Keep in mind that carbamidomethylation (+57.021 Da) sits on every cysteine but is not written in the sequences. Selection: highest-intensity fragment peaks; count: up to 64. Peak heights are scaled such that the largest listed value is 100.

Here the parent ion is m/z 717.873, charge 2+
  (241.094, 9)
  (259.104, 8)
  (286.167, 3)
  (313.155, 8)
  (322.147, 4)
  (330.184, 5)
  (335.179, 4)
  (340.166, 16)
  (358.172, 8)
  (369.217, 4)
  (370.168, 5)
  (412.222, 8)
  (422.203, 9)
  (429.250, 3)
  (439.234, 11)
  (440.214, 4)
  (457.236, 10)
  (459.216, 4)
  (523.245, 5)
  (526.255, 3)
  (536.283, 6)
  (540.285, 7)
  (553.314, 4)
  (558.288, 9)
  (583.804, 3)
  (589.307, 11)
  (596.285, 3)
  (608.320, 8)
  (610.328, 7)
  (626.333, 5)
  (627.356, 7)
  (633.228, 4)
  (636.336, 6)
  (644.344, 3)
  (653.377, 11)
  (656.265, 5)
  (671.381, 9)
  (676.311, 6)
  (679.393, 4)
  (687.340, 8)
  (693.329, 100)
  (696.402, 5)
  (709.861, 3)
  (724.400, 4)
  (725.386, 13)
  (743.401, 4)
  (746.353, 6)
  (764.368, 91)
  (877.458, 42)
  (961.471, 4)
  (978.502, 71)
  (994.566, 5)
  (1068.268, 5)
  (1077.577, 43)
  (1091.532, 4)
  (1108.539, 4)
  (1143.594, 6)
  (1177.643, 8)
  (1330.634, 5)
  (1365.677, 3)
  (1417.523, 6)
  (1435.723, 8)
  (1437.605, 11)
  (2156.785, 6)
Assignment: GNSVVTLAPNSYGR (almost certain)
Modifications: none; Formula: C61H99N19O21; Calculated mass: 1433.7263 Da; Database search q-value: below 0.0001; Protein's organism: Flavobacterium johnsoniae
Fragment matches:
  693.33 y6
  764.37 y7
  978.50 y9
  1077.58 y10
  877.46 y8
  340.17 b4-H2O
  725.39 b8-NH3
  439.23 y8++
  457.24 b5
  558.29 b6
  241.09 b3-H2O
  671.38 b7
  358.17 b4
  259.10 b3
  540.29 b6-H2O
  676.31 y6-NH3
  746.35 y7-H2O
  961.47 y9-NH3
  440.21 b5-NH3
  724.40 b8-H2O
  596.29 y5

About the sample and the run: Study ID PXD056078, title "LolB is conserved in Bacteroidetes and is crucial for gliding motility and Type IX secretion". Species of origin: Flavobacterium johnsoniae. Proteins were cut into peptides with trypsin. The spectra were recorded on timsTOF Pro.